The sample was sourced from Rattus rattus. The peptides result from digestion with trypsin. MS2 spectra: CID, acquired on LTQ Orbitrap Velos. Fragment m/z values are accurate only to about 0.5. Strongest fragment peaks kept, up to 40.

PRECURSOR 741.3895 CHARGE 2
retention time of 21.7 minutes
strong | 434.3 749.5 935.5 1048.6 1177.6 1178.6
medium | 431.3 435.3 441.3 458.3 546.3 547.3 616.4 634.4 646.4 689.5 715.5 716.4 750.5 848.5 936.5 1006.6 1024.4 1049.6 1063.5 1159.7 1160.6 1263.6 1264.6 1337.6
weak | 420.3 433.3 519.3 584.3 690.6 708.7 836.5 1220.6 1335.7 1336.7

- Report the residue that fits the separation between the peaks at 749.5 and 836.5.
  The distance between the peaks is 87.0, which fits the residue mass of serine (S), 87.0.

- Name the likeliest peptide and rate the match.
  [iTRAQ8plex]-EISDSSTPVSR
Certainty: almost certain, 99%

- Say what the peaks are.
  434.3 (b1), 435.3 (b1 isotope), 441.3 (y4-NH3), 458.3 (y4), 519.3 (a2), 547.3 (b2), 616.4 (b3-H2O), 634.4 (b3), 646.4 (y6), 715.5 (y7-H2O), 749.5 (b4), 750.5 (b4 isotope), 836.5 (b5), 848.5 (y8), 935.5 (y9), 936.5 (y9 isotope), 1006.6 (b7-H2O), 1024.4 (b7), 1048.6 (y10), 1049.6 (y10 isotope), 1220.6 (b9)

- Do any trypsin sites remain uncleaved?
  There are none.

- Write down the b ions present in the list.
  b1, b2, b3, b4, b5, b7 and b9.